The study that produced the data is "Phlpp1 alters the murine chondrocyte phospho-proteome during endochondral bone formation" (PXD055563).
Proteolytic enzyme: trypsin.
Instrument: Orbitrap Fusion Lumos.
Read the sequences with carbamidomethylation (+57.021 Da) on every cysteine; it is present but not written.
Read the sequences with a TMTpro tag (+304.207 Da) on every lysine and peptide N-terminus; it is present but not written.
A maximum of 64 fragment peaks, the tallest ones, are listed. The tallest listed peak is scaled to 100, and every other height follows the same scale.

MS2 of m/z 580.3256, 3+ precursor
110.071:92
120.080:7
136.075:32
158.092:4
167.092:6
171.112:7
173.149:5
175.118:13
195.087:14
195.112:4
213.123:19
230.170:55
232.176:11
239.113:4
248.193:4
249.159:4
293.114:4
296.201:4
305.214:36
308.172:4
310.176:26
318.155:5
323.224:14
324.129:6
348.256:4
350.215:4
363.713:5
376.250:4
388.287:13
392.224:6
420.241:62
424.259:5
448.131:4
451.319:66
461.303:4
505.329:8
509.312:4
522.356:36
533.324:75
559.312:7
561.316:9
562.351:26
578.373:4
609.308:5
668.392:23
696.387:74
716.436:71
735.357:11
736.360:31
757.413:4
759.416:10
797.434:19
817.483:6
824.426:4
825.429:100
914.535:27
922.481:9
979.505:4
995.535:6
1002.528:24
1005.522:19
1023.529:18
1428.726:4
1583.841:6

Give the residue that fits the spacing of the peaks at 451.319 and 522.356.
The gap amounts to 71.037; the matching residue is alanine (A) at residue mass 71.037.

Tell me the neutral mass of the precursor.
With 1.00728 as the proton mass, (m/z − 1.00728) × 3 = 1737.955 Da.

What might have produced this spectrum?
{"DLYEPTHGAK": 0.99}

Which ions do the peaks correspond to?
y1 +K 451.319
y2 +A 522.356
y4 +HG 716.436
y5 +T 817.483
y6 +P 914.535
b1 +D 420.241
b2 +L 533.324
b3 +Y 696.387
b4 +E 825.429
b5 +P 922.481
b6 +T 1023.529
b8++ +HG 609.308
y3-NH3 562.351
b6-H2O 1005.522
a2 505.329
a3 668.392
a4 797.434
a6 995.535
HG-CO internal 167.092
HG internal 195.087
TH internal 239.113
YE internal 293.114
Imm-H 110.071
Imm-Y 136.075
intact tag 305.214

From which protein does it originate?
Bifunctional 3'-phosphoadenosine 5'-phosphosulfate synthase 1 (Papss1, Q60967), residues 535 to 544.

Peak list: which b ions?
b1, b2, b3, b4, b5, b6 and b8.

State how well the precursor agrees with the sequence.
+0.2 ppm, based on a calculated m/z of 580.3255.

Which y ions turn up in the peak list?
y1, y2, y4, y5 and y6.